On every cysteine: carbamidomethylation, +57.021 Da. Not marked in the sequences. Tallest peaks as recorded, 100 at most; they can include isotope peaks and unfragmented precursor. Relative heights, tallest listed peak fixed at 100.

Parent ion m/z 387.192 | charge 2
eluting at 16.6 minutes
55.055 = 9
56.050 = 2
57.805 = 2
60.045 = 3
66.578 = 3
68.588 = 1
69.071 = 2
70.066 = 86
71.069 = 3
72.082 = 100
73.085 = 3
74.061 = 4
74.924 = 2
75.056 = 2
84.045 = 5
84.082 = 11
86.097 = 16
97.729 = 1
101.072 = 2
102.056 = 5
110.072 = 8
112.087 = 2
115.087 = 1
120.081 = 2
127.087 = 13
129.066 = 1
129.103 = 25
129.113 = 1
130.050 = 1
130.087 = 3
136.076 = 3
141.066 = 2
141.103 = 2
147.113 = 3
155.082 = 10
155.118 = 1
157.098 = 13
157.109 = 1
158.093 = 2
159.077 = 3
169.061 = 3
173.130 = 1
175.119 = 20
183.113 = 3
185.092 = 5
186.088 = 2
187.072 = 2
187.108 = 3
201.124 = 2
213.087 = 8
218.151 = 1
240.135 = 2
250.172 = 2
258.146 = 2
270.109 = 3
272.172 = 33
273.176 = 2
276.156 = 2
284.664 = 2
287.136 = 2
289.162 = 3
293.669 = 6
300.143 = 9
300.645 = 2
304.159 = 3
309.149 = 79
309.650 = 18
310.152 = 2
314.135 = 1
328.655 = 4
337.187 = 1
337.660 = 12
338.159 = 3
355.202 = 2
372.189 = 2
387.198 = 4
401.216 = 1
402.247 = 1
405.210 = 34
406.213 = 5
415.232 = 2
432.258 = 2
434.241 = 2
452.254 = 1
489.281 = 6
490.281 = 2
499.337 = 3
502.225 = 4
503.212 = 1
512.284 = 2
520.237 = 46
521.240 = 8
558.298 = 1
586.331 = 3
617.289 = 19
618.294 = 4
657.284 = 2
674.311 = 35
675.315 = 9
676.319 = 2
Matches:
#1 VGPDTER 99%
Modified residues: none; Formula: C31H52N10O13; Calculated mass: 772.3715 Da; Intensity explained: 77%; Bond coverage: 6 of 6; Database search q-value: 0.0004; Source protein: Ubiquitin-like modifier-activating enzyme 1 (Uba1, Q02053); Species: Mus musculus; Observed mass: 772.369 Da; Order taken from the database: none
Peak assignments:
y1 +R: 175.119
y2 +E: 304.159
y3 +T: 405.210
y4 +D: 520.237
y5 +P: 617.289
y5 2+: 309.149
y6 +G: 674.311
y6 2+: 337.660
b2 +VG: 157.098
y1-H2O: 157.109
y1-NH3: 158.093
y2-NH3: 287.136
y3-H2O: 387.198
y4-H2O: 502.225
y4-NH3: 503.212
y5-H2O 2+: 300.143
y6-NH3: 657.284
y6-H2O 2+: 328.655
a2: 129.103
int. GP-CO: 127.087
int. GP: 155.082
int. PD-CO: 185.092
int. PD: 213.087
int. GPD: 270.109
int. PDT: 314.135
Imm-P: 70.066
Imm-V: 72.082
Imm-T: 74.061
Imm-E-H2O: 84.045
Imm-E: 102.056
Imm-R-NH3: 112.087
Imm-R: 129.113
Imm-P isotope: 71.069
Imm-V isotope: 73.085
y5-H2O 2+ isotope: 300.645
y5 2+ isotope: 309.650
y5 2+ 2nd isotope: 310.152
y6 2+ isotope: 338.159
y3 isotope: 406.213
y4 isotope: 521.240
y5 isotope: 618.294
y6 isotope: 675.315
y6 2nd isotope: 676.319

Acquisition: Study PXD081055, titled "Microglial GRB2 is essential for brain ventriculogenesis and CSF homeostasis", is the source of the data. The sample under study is from Mus musculus. Conditions of this sample: material: whole brain; genotype: wild type (Grb2 fl/fl control). Proteolytic enzyme: trypsin. Instrument = Q Exactive Plus; fragmentation = HCD.